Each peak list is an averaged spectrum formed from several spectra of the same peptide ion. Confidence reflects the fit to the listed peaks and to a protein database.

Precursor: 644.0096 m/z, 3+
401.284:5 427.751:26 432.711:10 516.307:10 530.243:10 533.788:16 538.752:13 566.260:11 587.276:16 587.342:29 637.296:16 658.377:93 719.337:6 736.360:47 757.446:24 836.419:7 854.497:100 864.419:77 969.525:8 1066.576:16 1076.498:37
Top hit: SNNLHAVQPDPVAADILR
P(correct): 99%
PTMs: none
Order not fixed by the main ion series: S1-H5, I16-R18
Fragment ions: 854.497: y8 | 658.377: y6 | 864.419: b8 | 736.360: b7 | 1076.498: b10 | 587.342: y5 | 427.751: y8++ | 757.446: y7 | 587.276: b11++ | 637.296: b6 | 533.788: y10++ | 1066.576: y10 | 538.752: b10++ | 566.260: b5 | 432.711: b8++ | 516.307: y4 | 530.243: b10-NH3++ | 969.525: y9 | 836.419: a8 | 719.337: b7-NH3 | 401.284: y3

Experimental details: The biological source of the sample is Zea mays. The peptide ions were fragmented by CID.